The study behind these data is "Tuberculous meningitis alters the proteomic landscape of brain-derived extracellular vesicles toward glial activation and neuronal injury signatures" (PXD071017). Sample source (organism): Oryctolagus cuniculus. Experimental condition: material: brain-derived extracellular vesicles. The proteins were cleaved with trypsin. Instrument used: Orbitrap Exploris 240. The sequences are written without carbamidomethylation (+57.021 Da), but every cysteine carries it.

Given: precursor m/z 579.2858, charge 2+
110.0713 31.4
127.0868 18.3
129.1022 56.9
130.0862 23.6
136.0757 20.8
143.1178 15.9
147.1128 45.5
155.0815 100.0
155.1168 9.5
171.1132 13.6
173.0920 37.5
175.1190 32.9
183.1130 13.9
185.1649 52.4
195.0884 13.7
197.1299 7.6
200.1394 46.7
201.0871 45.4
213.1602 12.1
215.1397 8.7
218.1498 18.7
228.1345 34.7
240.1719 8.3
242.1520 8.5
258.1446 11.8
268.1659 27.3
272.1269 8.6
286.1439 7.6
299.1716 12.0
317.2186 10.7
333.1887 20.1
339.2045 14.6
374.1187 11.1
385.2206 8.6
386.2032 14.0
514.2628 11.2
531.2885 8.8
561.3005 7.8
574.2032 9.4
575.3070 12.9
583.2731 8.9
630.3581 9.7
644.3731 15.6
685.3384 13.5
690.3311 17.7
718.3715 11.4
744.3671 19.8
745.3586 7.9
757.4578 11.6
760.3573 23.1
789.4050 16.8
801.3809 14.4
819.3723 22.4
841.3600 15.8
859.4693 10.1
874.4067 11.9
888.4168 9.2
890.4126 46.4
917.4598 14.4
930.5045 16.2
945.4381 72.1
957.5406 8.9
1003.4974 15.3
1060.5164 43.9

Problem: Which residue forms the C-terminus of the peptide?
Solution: K, that is, lysine.

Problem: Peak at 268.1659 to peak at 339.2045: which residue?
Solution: That is a gap of 71.0386, so it matches alanine (A) (residue mass 71.0371).

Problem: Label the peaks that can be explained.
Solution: 147.1128: y1+ +K; 218.1498: y2+ +A; 317.2186: y3+ +V; 575.3070: y5+ +EE; 690.3311: y6+ +D; 819.3723: y7+ +E; 890.4126: y8+ +A; 1003.4974: y9+ +L; 1060.5164: y10+ +G; 155.0815: b2+ +PG; 268.1659: b3+ +L; 339.2045: b4+ +A; 583.2731: b6+ +ED; 841.3600: b8+ +EE; 129.1022: y1-H2O+; 130.0862: y1-NH3+; 200.1394: y2-H2O+; 127.0868: a2+; 240.1719: a3+; 242.1520: internal GLA; 374.1187: internal EDE

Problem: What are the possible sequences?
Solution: PGLAEDEEVAK
How sure: secure, 99%

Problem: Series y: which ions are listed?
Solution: y1, y2, y3, y5, y6, y7, y8, y9 and y10.

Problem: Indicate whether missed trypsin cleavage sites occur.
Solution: Missed cleavages: none.

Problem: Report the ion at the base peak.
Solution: The ion observed at m/z 155.0815 is b2+. It represents the first 2 residues (PG), charge 1+.

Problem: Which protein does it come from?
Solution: Microtubule associated protein 1B (MAP1B, A0A5F9DI35), residues 853 to 863.